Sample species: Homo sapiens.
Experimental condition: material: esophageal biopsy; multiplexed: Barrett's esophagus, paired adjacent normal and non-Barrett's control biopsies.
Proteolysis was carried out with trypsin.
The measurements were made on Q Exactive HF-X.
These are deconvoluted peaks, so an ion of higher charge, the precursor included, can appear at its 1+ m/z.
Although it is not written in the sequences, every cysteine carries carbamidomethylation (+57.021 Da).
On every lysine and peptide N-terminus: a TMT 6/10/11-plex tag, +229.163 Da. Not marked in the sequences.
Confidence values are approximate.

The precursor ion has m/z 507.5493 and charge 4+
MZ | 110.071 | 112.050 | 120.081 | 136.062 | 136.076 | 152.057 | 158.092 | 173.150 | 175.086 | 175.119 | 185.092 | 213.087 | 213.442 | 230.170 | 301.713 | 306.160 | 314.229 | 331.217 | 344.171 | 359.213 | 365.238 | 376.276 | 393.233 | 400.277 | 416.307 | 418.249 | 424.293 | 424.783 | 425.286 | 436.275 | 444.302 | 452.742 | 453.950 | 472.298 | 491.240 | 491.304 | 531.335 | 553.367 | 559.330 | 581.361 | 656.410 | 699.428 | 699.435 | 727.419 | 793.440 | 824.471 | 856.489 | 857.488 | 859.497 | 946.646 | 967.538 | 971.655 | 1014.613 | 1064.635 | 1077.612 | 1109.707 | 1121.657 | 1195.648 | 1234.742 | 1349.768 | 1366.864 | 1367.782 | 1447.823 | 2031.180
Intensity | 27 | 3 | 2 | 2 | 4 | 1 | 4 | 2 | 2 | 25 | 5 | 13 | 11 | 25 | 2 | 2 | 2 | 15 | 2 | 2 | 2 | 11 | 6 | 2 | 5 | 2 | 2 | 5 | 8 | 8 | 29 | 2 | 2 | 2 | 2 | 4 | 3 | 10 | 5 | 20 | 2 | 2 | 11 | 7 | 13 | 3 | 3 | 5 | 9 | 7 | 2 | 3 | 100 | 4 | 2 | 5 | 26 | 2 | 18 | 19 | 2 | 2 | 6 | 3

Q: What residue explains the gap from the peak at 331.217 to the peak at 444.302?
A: Peak-to-peak difference 113.085; matches leucine or isoleucine (L/I), residue mass 113.084.

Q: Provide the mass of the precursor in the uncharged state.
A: First m/z − 1.00728, then × 4: 2026.168 Da.

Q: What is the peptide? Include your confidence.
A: TLHPDLGTDKDK
Probability correct: 99%

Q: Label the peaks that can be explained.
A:
| m/z | ion |
|---|---|
| 444.30 | b2 |
| 110.07 | immonium H |
| 1121.66 | y6 |
| 230.17 | tag ion |
| 581.36 | b3 |
| 1349.77 | y8 |
| 1234.74 | y7 |
| 331.22 | b1 |
| 793.44 | b5 |
| 376.28 | y1 |
| 553.37 | a3 |
| 416.31 | a2 |
| 424.78 | y3^2+ |
| 1064.64 | y5 |
| 491.30 | y2 |